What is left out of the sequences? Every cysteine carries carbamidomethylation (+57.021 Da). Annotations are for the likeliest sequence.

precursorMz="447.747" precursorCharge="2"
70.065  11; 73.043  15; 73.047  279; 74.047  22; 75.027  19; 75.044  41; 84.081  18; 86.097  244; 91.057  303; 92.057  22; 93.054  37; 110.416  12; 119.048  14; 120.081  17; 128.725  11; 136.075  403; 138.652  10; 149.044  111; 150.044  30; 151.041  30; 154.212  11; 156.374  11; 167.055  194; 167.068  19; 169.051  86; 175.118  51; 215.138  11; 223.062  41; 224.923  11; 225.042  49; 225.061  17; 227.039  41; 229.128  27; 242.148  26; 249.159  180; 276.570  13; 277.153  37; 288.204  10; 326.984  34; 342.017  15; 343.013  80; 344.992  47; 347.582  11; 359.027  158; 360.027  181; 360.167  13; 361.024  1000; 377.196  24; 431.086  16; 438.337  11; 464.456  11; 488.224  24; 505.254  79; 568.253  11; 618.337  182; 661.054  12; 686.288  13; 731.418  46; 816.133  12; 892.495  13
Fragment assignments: 175.118 [y1 +R] | 377.196 [y3 +MA] | 505.254 [y4 +Q] | 618.337 [y5 +I] | 731.418 [y6 +L] | 277.153 [b2 +YL] | 229.128 [y2-NH3] | 360.167 [y3-NH3] | 488.224 [y4-NH3] | 249.159 [a2] | 86.097 [immonium L/I] | 136.075 [immonium Y]
Sequences that fit:
1) YLIQMAR (0.85)
Mods: none
Elemental formula: C40H67N11O10S
Theoretical neutral mass: 893.4793 Da
Explained intensity: 29%
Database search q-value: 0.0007
Source protein: Programmed cell death protein 5 (Pdcd5, P56812)
Protein positions: 73-79
Taxon: Mus musculus
Precursor neutral mass: 893.479 Da
Order not shown by the fragments: M5-A6

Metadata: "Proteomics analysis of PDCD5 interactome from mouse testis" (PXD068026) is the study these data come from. Taxon: Mus musculus. Recorded for this sample: material: testis; genotype: wild type; extract: PDCD5 immunoprecipitate. Peptides were generated by digestion with trypsin. For these measurements the instrument was Q Exactive Plus. The peak lists were processed by MaxQuant, which moves fragments of known charge to their 1+ m/z.